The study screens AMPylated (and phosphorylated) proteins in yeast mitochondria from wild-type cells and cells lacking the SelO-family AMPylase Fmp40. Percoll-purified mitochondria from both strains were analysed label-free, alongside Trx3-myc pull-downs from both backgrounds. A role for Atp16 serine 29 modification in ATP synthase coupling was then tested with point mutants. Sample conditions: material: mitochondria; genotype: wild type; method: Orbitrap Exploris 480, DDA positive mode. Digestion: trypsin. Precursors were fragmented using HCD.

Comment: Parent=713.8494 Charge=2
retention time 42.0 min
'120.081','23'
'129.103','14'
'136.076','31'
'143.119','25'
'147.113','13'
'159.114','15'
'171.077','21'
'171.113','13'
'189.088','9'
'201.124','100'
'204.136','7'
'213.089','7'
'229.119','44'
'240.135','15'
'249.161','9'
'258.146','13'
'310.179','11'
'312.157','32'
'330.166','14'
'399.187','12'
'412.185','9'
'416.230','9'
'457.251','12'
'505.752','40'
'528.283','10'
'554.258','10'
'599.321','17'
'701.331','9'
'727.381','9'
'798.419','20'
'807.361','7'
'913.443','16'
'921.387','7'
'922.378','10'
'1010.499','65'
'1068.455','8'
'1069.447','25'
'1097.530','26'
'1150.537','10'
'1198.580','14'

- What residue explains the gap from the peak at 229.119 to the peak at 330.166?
  gap=101.047; residue=threonine (T); residue mass=101.048

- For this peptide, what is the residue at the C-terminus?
  Lysine, symbol K.

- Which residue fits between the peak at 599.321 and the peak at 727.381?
  The gap comes to 128.060. The residue that fits is glutamine (Q), residue mass 128.059.

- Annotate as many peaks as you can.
  120.08 (immonium F) | 129.10 (y1-H2O) | 136.08 (immonium Y) | 147.11 (y1) | 171.08 (internal TS-H2O) | 189.09 (internal TS) | 201.12 (a2) | 213.09 (internal PD) | 229.12 (b2) | 310.18 (y2) | 312.16 (b3-H2O) | 330.17 (b3) | 399.19 (b4-H2O) | 412.19 (internal PDAQ) | 457.25 (y3) | 505.75 (y9 2+) | 528.28 (y4) | 554.26 (internal PDAQAA) | 599.32 (y5) | 727.38 (y6) | 798.42 (y7) | 913.44 (y8) | 1010.50 (y9) | 1097.53 (y10) | 1198.58 (y11)

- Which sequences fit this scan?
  {"DLTSPDAQAAFYK": "99%"}

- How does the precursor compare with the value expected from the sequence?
  Error +4.6 ppm vs. calculated m/z 713.8461.

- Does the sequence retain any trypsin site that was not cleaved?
  No missed cleavages.

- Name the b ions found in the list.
  b2 and b3.